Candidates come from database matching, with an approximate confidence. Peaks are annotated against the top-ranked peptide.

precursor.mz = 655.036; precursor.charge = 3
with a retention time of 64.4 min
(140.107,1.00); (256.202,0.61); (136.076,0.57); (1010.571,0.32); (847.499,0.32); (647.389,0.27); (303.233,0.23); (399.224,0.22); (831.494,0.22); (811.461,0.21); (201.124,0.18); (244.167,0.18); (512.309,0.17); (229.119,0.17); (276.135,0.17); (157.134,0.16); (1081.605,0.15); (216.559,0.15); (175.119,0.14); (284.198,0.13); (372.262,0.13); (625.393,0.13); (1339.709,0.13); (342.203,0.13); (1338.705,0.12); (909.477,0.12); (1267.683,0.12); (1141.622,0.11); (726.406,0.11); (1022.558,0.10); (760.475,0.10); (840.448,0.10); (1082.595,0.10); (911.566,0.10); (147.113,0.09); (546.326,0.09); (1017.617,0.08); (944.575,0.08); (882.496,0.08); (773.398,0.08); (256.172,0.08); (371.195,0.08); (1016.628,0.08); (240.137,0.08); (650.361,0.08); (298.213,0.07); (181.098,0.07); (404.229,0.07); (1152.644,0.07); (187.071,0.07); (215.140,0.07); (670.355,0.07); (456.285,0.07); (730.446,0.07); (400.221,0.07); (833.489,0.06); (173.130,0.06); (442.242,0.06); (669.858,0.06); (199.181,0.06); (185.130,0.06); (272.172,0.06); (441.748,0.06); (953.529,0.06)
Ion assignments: 147.113: y1 | 244.167: y2 | 372.262: y3 | 647.389: y5 | 760.475: y6 | 847.499: y7 | 1010.571: y8 | 1081.605: y9 | 1152.644: y10 | 1267.683: y11 | 1338.705: y12 | 669.858: y12²⁺ | 726.406: y13²⁺ | 840.448: y15²⁺ | 185.130: b1 | 284.198: b2 | 399.224: b3 | 512.309: b4 | 625.393: b5 | 811.461: b7 | 882.496: b8 | 441.748: b8²⁺ | 953.529: b9 | 157.134: a1 | 256.202: a2 | 173.130: int. SI-CO | 187.071: int. AD | 201.124: int. SI | 229.119: int. DI | 276.135: int. FQ | 298.213: int. IIA | 342.203: int. DII | 371.195: int. IADA | 404.229: int. FQK | 136.076: imm Y | 670.355: y12²⁺ 13C | 1339.709: y12 13C
First choice: (prop)-KVDIIADAAYSIFQKPK (low) / K(prop)VDIIADAAYSIFQKPK (very low)
Neutral mass: 1962.086 Da

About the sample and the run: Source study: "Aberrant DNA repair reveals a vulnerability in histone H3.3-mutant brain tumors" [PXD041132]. The sample originates from Homo sapiens. Experimental condition: strain: U2OS; material: cells (histone gel bands from total extract). Proteins were cut into peptides with trypsin. The instrument in this experiment was Q Exactive HF; ions were fragmented by HCD.